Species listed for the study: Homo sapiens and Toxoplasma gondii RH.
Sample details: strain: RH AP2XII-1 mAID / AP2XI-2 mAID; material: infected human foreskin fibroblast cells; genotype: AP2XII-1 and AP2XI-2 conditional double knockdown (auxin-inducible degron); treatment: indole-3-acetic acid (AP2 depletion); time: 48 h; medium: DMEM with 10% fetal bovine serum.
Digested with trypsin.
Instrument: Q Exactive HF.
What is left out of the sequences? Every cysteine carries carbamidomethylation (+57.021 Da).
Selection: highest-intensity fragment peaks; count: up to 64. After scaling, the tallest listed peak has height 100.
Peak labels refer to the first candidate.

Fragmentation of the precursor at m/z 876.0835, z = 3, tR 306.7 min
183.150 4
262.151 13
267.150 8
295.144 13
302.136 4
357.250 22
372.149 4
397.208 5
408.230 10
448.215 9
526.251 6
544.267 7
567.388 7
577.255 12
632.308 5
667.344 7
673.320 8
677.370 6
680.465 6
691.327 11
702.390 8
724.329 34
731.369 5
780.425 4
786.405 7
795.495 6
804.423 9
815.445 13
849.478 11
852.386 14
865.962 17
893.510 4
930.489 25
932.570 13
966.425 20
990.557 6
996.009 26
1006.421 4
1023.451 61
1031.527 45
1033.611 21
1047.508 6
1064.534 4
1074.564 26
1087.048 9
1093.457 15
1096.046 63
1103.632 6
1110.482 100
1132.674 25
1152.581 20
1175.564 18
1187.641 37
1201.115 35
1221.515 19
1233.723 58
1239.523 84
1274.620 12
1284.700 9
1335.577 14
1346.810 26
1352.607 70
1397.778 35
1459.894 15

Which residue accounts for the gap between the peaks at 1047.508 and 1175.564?
The difference is 128.056, which corresponds to glutamine (Q), residue mass 128.059.

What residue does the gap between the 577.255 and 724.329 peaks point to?
The gap is 147.074, which matches phenylalanine (F), residue mass 147.068.

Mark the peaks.
262.151 [y2+], 302.136 [b3+], 372.149 [int(QDQ)], 397.208 [b4-H2O+], 448.215 [y4+], 526.251 [b5-H2O+], 544.267 [b5+], 577.255 [y5+], 673.320 [b6-H2O+], 691.327 [b6+], 724.329 [y6+], 786.405 [b7-H2O+], 804.423 [b7+], 852.386 [y7+], 966.425 [y8+], 1006.421 [y9-NH3+], 1023.451 [y9+], 1047.508 [b9+], 1093.457 [y10-NH3+], 1110.482 [y10+], 1175.564 [b10+], 1221.515 [y11-H2O+], 1239.523 [y11+], 1274.620 [b11+], 1335.577 [y12-NH3+], 1352.607 [y12+]

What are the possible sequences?
ETALEFLQDQVLESGNQFEADSR
Estimated confidence: very high, 99%
Alternative assignments: none close

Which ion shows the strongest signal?
Peak at m/z 1110.482, assigned y10+: the last 10 residues (SGNQFEADSR), charge 1+.